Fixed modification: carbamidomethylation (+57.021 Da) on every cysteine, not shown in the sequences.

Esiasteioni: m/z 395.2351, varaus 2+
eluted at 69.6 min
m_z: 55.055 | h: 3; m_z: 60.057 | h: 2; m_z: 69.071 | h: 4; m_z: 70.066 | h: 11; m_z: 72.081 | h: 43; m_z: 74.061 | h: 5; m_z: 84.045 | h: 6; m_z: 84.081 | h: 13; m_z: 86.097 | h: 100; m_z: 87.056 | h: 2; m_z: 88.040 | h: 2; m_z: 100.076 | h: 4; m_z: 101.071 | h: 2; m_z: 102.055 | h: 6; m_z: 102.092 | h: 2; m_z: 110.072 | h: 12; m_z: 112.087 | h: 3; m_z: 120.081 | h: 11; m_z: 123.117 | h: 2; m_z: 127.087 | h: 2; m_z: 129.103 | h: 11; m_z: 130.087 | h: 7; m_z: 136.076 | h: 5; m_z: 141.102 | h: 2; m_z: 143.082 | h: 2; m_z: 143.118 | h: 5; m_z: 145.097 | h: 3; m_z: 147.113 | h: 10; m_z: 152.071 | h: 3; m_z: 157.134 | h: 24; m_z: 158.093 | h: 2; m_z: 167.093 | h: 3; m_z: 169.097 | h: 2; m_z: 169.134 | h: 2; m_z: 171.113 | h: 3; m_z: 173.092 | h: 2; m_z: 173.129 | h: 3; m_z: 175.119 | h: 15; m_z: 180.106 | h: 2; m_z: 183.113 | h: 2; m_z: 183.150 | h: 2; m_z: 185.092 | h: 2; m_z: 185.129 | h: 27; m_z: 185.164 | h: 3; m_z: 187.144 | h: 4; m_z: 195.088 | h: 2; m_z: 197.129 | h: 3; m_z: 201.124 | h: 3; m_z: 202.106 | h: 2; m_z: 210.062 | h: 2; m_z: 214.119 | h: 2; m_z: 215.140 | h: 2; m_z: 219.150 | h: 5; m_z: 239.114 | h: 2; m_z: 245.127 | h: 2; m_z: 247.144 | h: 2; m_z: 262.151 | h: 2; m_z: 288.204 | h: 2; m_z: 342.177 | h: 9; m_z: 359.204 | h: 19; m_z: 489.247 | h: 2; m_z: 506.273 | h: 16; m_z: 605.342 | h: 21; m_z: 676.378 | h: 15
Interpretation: IAVFPSR
Estimated confidence: 99%
Modified residues: none; Chemical formula: C37H60N10O9; Monoisotopic mass: 788.4545 Da; Precursor error: +1.5 ppm; Intensity explained: 69%; Backbone bonds with an ion: 6 of 6; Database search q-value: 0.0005; Source protein: V-type proton ATPase subunit D (vha-14, P34462); Position in protein: 9-15
Peak identities: 86.097 immonium L/I, 72.081 immonium V, 185.129 b2+, 157.134 a2+, 605.342 y5+, 359.204 y3+, 506.273 y4+, 175.119 y1+, 676.378 y6+, 120.081 immonium F, 70.066 immonium P, 342.177 y3-NH3+, 219.150 internal VF-CO, 143.118 internal AV-CO, 171.113 internal AV, 112.087 immonium R-NH3, 489.247 y4-NH3+, 158.093 y1-NH3+, 185.092 internal PS, 245.127 y2-NH3+, 247.144 internal VF, 262.151 y2+

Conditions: The study covers Caenorhabditis elegans and Homo sapiens. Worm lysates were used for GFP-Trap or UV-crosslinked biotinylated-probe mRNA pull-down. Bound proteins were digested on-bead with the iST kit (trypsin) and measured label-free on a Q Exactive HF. Digestion enzyme: trypsin. Fragment spectra were generated by HCD and measured on Q Exactive HF.